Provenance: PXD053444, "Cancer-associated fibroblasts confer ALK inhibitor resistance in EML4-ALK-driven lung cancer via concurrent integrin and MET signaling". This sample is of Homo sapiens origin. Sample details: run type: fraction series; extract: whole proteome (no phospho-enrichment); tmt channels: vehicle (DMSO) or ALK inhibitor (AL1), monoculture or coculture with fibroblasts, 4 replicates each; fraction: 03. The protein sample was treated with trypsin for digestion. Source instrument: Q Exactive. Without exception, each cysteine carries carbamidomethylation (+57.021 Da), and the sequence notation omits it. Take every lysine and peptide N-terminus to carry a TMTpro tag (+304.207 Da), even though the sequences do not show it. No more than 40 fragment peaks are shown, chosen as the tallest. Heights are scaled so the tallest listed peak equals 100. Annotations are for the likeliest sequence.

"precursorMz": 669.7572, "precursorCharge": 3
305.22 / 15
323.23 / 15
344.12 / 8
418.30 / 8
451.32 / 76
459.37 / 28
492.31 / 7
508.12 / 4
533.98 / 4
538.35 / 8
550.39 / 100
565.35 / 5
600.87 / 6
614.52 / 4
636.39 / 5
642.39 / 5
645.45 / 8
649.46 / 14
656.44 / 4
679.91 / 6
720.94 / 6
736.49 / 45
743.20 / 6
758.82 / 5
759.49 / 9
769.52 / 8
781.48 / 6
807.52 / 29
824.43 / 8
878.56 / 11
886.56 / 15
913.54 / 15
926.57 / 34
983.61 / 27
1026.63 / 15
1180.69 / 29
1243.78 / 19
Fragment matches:
m/z 305.22: cleaved tag
m/z 418.30: b(1)
m/z 451.32: y(1)
m/z 550.39: y(2)
m/z 565.35: b(7)++
m/z 600.87: b(8)++
m/z 636.39: b(9)++
m/z 649.46: y(3)
m/z 656.44: b(3)-NH3
m/z 679.91: b(10)++
m/z 736.49: y(4)
m/z 769.52: b(4)-NH3
m/z 807.52: y(5)
m/z 878.56: y(6)
What it could be:
1. IRVLSQQAASVVK (0.99)
Formula: C77[13C]14H161N21[15N]4O24
Precursor error: +0.0 ppm
Backbone bonds with an ion: 7 of 12
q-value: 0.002
Protein: Adenylosuccinate lyase (ADSL, P30566)
Residues: 403-415
Protein's organism: Homo sapiens
Observed mass: 2006.250 Da
Residues the ladder does not order: R2-Q7